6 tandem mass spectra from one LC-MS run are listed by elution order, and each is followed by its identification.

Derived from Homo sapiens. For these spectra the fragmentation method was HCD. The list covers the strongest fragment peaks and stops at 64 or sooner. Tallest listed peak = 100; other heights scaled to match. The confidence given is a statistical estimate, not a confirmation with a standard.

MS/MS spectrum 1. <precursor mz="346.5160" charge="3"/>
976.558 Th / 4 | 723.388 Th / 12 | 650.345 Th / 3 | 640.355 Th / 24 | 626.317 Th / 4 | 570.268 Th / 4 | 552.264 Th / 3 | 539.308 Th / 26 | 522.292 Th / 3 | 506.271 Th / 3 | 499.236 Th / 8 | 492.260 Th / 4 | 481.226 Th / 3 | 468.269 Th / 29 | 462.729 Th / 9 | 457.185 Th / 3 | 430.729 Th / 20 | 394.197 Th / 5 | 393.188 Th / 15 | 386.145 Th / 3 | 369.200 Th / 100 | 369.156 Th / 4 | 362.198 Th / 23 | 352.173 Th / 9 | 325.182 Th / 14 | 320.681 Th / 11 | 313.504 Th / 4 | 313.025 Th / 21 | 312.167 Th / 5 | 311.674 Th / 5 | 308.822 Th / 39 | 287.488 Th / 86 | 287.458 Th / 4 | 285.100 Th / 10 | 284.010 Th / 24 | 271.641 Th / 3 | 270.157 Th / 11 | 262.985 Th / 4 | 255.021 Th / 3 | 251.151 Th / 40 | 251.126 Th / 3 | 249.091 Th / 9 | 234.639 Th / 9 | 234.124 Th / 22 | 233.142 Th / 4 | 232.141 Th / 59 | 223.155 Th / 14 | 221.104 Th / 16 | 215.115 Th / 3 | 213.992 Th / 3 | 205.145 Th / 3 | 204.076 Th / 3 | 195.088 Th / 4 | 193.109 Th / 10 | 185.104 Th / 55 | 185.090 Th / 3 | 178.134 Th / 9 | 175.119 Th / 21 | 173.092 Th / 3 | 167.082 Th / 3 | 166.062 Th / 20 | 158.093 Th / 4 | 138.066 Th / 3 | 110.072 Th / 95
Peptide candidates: {"LHM(ox)TAVHGR": "very high"}
Monoisotopic mass: 1036.5236 Da
Explained peaks: {"175.12": "y1", "232.14": "y2", "369.20": "y3", "185.10": "y3++", "468.27": "y4", "234.64": "y4++", "539.31": "y5", "270.16": "y5++", "640.36": "y6", "320.68": "y6++", "394.20": "y7++", "462.73": "y8++", "308.82": "y8+++", "251.15": "b2", "499.24": "b4", "570.27": "b5", "158.09": "y1-NH3", "215.12": "y2-NH3", "352.17": "y3-NH3", "311.67": "y6-H2O++", "312.17": "y6-NH3++", "723.39": "y7-CH4SO", "362.20": "y7-CH4SO++", "430.73": "y8-CH4SO++", "233.14": "b2-H2O", "481.23": "b4-H2O", "506.27": "b5-CH4SO", "552.26": "b5-H2O", "223.16": "a2", "325.18": "prec-CH4SO+++", "173.09": "int(TA)", "195.09": "int(HG)", "249.09": "int(M(ox)T)", "285.10": "int(HM(ox))", "457.19": "int(HM(ox)TA)", "110.07": "imm H"}

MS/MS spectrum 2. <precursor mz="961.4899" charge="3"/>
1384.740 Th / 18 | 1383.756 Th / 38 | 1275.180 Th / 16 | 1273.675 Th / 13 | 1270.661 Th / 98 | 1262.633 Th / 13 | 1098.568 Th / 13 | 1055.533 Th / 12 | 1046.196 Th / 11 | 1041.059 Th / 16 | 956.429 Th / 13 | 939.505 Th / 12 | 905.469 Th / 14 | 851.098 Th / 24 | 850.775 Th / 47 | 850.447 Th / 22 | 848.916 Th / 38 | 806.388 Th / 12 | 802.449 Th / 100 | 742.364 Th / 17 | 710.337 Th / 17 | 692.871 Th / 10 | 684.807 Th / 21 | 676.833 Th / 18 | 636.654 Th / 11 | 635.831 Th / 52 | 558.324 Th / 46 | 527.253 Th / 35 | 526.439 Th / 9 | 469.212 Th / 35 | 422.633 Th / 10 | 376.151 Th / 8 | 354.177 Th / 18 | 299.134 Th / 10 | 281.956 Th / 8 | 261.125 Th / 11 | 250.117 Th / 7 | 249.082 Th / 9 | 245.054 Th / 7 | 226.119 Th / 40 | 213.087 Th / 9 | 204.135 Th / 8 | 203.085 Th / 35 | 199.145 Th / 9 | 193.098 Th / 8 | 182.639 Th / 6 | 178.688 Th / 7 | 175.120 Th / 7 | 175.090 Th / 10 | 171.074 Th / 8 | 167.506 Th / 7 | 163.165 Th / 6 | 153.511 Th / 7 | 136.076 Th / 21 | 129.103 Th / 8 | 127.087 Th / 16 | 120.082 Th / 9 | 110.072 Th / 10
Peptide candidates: {"AMMPQQDGQVAQTILPAYHPFPASVGK": "high"}
Monoisotopic mass: 2881.4255 Da
Explained peaks: {"204.14": "y2", "558.32": "y6", "802.45": "y8", "939.51": "y9", "1270.66": "y12", "635.83": "y12++", "1383.76": "y13", "1041.06": "y20++", "1098.57": "y21++", "1275.18": "y24++", "850.45": "y24+++", "203.09": "b2", "129.10": "y1-H2O", "175.09": "a2", "226.12": "int(PQ)", "354.18": "int(PQQ)", "110.07": "imm H", "120.08": "imm F", "136.08": "imm Y", "850.78": "y24+++ isotope"}

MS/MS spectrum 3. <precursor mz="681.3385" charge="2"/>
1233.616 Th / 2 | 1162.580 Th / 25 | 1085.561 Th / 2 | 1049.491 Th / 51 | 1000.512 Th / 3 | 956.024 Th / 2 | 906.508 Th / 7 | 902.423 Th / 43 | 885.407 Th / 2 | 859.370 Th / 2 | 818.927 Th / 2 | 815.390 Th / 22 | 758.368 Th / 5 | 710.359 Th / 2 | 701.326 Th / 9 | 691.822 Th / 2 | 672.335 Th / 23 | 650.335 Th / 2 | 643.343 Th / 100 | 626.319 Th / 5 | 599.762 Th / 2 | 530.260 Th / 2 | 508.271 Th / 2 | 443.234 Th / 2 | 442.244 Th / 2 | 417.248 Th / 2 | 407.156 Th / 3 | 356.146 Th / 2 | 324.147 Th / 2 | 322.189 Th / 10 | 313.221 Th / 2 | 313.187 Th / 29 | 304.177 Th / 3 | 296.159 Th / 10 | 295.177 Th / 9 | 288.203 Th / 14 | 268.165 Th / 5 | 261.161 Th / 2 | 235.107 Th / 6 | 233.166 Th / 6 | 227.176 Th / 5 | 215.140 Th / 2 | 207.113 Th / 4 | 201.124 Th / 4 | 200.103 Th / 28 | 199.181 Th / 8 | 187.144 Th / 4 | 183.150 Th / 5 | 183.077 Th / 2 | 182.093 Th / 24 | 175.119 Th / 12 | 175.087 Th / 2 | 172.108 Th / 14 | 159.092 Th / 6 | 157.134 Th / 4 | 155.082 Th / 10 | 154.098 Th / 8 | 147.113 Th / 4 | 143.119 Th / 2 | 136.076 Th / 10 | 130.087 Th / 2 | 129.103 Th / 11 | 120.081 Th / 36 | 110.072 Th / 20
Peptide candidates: {"QAIFSGDPEEIR": "very high"}
Monoisotopic mass: 1360.6623 Da
Explained peaks: {"175.12": "y1", "288.20": "y2", "417.25": "y3", "643.34": "y5", "758.37": "y6", "815.39": "y7", "902.42": "y8", "1049.49": "y9", "1162.58": "y10", "1233.62": "y11", "200.10": "b2", "313.19": "b3", "626.32": "y5-NH3", "182.09": "b2-H2O", "183.08": "b2-NH3", "295.18": "b3-H2O", "296.16": "b3-NH3", "442.24": "b4-H2O", "443.23": "b4-NH3", "530.26": "b5-NH3", "701.33": "b7-H2O", "172.11": "a2", "672.34": "prec-H2O++", "207.11": "int(FS-CO)", "233.17": "int(IF-CO)", "235.11": "int(FS)", "261.16": "int(IF)", "356.15": "int(PEE)", "407.16": "int(FSGD)", "120.08": "imm F"}

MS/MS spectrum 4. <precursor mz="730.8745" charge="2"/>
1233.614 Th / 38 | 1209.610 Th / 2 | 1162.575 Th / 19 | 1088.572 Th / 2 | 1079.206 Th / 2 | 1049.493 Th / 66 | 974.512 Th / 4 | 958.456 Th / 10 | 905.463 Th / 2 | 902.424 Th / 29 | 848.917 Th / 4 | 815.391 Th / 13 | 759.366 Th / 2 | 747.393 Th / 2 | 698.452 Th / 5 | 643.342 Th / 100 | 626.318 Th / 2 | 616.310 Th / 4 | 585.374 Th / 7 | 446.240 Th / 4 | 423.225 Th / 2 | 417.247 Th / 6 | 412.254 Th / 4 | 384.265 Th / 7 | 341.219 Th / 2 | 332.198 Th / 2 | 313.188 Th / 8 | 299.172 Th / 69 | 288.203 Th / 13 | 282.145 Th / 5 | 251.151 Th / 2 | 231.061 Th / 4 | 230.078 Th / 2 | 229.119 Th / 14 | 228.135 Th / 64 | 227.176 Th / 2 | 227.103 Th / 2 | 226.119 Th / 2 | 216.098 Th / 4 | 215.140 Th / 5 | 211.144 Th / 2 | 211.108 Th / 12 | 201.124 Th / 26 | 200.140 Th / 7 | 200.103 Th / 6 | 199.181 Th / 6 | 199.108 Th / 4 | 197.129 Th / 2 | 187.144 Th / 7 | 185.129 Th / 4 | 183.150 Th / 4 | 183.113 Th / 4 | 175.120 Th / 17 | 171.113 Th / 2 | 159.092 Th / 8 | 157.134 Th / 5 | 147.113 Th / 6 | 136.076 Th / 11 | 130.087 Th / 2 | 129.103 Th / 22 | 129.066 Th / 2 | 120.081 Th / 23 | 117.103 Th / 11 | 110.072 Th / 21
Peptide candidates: {"VQAIFSGDPEEIR": "very high"}
Monoisotopic mass: 1459.7307 Da
Explained peaks: {"175.12": "y1", "288.20": "y2", "417.25": "y3", "643.34": "y5", "815.39": "y7", "902.42": "y8", "1049.49": "y9", "1162.58": "y10", "1233.61": "y11", "228.14": "b2", "299.17": "b3", "412.25": "b4", "626.32": "y5-NH3", "211.11": "b2-NH3", "282.15": "b3-NH3", "200.14": "a2", "384.27": "a4", "157.13": "int(AI-CO)", "185.13": "int(AI)", "199.11": "int(PE-CO)", "200.10": "int(QA)", "227.10": "int(PE)", "313.19": "int(QAI)", "332.20": "int(AIF)", "120.08": "imm F"}

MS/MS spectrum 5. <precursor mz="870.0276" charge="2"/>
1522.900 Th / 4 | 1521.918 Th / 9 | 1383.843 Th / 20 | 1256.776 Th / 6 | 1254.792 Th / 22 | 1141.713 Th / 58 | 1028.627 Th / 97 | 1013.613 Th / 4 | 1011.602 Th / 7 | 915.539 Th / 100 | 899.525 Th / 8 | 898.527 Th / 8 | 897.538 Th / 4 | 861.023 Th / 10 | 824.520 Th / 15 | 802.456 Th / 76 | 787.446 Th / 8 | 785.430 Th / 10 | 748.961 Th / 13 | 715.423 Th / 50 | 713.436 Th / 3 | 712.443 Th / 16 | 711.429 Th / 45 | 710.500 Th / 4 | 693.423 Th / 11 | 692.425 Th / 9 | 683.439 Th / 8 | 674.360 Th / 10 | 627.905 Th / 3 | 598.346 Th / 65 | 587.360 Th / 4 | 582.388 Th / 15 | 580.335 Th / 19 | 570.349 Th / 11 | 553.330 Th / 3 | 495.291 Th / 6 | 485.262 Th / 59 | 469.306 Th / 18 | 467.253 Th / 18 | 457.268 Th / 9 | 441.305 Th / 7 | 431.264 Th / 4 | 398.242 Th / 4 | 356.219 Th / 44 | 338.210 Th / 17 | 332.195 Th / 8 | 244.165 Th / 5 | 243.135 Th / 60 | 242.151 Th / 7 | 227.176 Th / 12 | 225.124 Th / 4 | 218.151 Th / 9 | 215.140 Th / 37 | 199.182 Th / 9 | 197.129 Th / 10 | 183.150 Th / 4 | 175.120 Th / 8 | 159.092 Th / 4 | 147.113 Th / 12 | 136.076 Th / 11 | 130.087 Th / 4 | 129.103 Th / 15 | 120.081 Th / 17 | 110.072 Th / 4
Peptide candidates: {"EIIELLILSGARVNAK": "very high"}
Monoisotopic mass: 1738.0353 Da
Explained peaks: {"147.11": "y1", "218.15": "y2", "332.20": "y3", "431.26": "y4", "587.36": "y5", "715.42": "y7", "802.46": "y8", "915.54": "y9", "1028.63": "y10", "1141.71": "y11", "1254.79": "y12", "627.91": "y12++", "1383.84": "y13", "692.43": "y13++", "748.96": "y14++", "243.14": "b2", "356.22": "b3", "485.26": "b4", "598.35": "b5", "711.43": "b6", "824.52": "b7", "1521.92": "b14", "129.10": "y1-H2O", "130.09": "y1-NH3", "785.43": "y8-NH3", "897.54": "y9-H2O", "1011.60": "y10-NH3", "225.12": "b2-H2O", "338.21": "b3-H2O", "467.25": "b4-H2O", "580.34": "b5-H2O", "693.42": "b6-H2O", "215.14": "a2", "457.27": "a4", "570.35": "a5", "683.44": "a6", "861.02": "prec-H2O++", "199.18": "int(II-CO)", "227.18": "int(II)", "469.31": "int(IIEL)"}

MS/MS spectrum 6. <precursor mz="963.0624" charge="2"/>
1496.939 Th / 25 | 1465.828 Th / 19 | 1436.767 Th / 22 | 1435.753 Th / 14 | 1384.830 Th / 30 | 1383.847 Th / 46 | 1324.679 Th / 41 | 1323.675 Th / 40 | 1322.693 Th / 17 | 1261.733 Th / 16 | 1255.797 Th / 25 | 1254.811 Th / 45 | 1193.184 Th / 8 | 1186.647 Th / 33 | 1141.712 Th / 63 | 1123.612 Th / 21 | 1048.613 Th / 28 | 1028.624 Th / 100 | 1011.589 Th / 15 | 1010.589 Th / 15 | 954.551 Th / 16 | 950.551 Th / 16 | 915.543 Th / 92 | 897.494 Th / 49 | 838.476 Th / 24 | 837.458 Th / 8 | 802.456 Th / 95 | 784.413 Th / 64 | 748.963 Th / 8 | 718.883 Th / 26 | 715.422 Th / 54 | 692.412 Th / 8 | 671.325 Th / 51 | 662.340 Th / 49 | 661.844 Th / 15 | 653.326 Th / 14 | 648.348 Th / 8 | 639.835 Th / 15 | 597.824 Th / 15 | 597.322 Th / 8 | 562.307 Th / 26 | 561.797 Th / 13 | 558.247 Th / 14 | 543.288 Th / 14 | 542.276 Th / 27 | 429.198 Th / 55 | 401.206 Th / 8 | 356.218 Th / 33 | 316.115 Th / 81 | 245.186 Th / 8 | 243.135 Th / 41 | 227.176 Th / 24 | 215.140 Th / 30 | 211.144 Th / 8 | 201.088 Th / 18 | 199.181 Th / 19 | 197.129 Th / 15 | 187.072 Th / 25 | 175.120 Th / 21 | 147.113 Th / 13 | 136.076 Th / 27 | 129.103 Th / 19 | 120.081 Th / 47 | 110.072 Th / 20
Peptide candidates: {"DAEIIELLILSGARVNAK": "very high"}
Monoisotopic mass: 1924.0993 Da
Explained peaks: {"147.11": "y1", "715.42": "y7", "802.46": "y8", "915.54": "y9", "1028.62": "y10", "1141.71": "y11", "1254.81": "y12", "1383.85": "y13", "692.41": "y13++", "1496.94": "y14", "748.96": "y14++", "187.07": "b2", "316.12": "b3", "429.20": "b4", "542.28": "b5", "671.33": "b6", "784.41": "b7", "897.49": "b8", "1010.59": "b9", "129.10": "y1-H2O", "1011.59": "y10-NH3", "653.33": "b6-H2O", "401.21": "a4", "954.55": "prec-NH3++", "199.18": "int(II-CO)", "201.09": "int(AE)", "215.14": "int(EI-CO)", "227.18": "int(II)", "243.14": "int(EI)", "356.22": "int(EII)"}